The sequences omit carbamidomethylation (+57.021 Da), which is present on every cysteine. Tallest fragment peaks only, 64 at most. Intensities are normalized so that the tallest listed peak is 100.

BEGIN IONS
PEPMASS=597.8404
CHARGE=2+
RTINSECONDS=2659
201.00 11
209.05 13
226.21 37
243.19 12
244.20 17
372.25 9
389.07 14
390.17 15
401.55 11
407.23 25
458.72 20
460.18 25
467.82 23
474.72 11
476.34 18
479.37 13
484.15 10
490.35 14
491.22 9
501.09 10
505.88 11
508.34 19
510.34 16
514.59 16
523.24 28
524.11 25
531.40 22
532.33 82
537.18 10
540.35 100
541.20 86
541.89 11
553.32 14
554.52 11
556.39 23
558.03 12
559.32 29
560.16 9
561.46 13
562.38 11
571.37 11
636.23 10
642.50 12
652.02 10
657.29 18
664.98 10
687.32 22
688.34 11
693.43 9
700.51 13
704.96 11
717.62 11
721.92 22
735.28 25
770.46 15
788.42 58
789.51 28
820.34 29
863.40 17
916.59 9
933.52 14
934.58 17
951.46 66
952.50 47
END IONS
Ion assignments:
  540.35 y9 2+
  532.33 b9 2+
  951.46 y8
  788.42 y7
  952.50 y8 isotope
  559.32 y5
  789.51 y7 isotope
  735.28 b6
  460.18 y4
  407.23 b3
  687.32 y6
  476.34 y8 2+
  863.40 b7
  390.17 b3-NH3
  389.07 b3-H2O
  688.34 y6 isotope
  636.23 b5
  560.16 y5 isotope
Putative IDs:
1. DKYTKVKAEL (99%)
Modifications: none
Monoisotopic mass: 1193.6656 Da
Mass error: +0.6 ppm
Bonds covered: 8 of 9
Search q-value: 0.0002
Protein match: Tropomyosin (cdc8, Q02088)
Neutral mass: 1193.666 Da
Order taken from the database: A8-E9

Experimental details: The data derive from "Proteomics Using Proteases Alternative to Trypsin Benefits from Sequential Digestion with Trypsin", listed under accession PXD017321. Sample organism: Schizosaccharomyces pombe OY26. Acquisition details: instrument LTQ Orbitrap Elite, fragmentation CID. Fragment tolerance: 0.5 m/z.